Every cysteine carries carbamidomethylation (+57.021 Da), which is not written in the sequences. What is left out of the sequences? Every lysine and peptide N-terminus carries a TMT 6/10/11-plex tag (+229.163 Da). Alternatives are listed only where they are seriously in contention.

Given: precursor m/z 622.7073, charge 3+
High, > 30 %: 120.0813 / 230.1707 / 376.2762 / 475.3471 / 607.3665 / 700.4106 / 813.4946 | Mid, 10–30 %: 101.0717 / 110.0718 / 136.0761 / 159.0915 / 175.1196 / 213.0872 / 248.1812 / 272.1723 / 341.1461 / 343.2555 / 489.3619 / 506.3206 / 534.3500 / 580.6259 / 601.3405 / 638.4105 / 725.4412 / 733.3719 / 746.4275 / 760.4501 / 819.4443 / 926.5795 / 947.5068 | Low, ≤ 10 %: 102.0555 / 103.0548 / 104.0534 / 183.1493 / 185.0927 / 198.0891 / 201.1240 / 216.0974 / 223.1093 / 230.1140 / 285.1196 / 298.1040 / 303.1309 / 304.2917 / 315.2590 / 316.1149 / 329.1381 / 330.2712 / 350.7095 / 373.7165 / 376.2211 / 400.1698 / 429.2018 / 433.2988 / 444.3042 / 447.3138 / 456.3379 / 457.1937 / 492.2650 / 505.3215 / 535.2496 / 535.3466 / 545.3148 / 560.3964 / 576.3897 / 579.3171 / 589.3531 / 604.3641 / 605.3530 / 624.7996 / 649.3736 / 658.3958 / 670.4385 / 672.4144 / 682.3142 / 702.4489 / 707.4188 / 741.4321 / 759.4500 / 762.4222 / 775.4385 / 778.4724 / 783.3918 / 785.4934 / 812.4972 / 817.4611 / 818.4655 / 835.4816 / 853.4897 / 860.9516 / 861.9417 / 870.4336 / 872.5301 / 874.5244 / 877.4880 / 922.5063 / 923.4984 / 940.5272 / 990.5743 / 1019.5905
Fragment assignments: y1 at 376.2762, b5 at 813.4946, b4 at 700.4106, y2 at 475.3471, tag ion at 230.1707, y4 at 725.4412, y3 at 638.4105, imm Y at 136.0761, b3 at 601.3405, b6 at 926.5795, imm Q at 101.0717, b1 at 343.2555, imm E at 102.0555, int(SQS-H2O) at 285.1196, a4 at 672.4144, y6 at 940.5272, y6-NH3 at 923.4984, y5-H2O at 835.4816, a1 at 315.2590, int(SQS) at 303.1309, a2 at 444.3042
Interpretation: IEEVLLSQSYVK (very high)
Mods: only the fixed ones
Elemental formula: C80[13C]8H146N16[15N]2O25
Calculated monoisotopic mass: 1865.0916 Da
Precursor mass error: +4.6 ppm
Backbone bonds with an ion: 9 of 11
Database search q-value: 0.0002
Protein: Protein strawberry notch homolog 1 (Sbno1, Q5BJL5)
Taxon: Rattus norvegicus
Residues whose order the peaks leave open: S7-Q8

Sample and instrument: Organism of origin: Rattus norvegicus. The sample: material: adenohypophysis; multiplexed conditions: negative control and GnRH (gonadorelin) treated. The protein sample was treated with trypsin for digestion. Spectra were acquired by HCD fragmentation; the instrument was Q Exactive HF.